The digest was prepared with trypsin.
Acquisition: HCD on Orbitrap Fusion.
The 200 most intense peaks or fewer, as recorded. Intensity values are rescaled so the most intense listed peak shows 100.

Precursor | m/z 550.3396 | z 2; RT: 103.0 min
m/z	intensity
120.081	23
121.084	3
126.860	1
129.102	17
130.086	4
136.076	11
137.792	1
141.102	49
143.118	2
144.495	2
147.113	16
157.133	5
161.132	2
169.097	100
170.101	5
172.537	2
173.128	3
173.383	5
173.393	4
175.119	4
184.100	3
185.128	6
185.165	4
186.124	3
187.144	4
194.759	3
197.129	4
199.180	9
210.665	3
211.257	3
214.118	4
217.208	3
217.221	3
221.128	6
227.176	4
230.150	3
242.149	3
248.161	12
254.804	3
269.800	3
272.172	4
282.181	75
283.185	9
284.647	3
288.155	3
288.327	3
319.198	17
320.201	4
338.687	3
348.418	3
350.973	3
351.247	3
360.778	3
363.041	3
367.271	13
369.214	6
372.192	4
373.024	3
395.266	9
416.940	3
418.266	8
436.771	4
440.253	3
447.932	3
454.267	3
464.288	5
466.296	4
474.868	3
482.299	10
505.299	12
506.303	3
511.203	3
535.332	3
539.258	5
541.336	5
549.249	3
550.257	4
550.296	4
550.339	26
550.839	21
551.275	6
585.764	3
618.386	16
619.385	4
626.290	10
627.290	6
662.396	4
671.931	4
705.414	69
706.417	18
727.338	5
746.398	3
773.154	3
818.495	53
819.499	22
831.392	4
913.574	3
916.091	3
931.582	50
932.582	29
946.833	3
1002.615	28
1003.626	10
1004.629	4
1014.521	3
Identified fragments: 147.11: y1, 248.16: y2, 319.20: y3, 418.27: y4, 505.30: y5, 618.39: y6, 705.41: y7, 818.50: y8, 931.58: y9, 466.30: y9++, 1002.62: y10, 169.10: b2, 282.18: b3, 395.27: b4, 482.30: b5, 129.10: y1-H2O, 130.09: y1-NH3, 230.15: y2-H2O, 913.57: y9-H2O, 464.29: b5-H2O, 141.10: a2, 367.27: a4, 541.34: parent-H2O++, 550.34: parent++, 157.13: internal AL-CO, 185.13: internal AL, 199.18: internal LL-CO, 227.18: internal LL, 288.16: internal SLS, 170.10: b2 iso1, 283.19: b3 iso1, 320.20: y3 iso1, 506.30: y5 iso1, 550.84: parent++ iso1, 619.39: y6 iso1, 706.42: y7 iso1, 819.50: y8 iso1, 932.58: y9 iso1, 1003.63: y10 iso1, 1004.63: y10 iso2
ID: PALLSLSVATK
Confidence: low, 50%
Alternative assignments: PALLSISVATK, low, 50%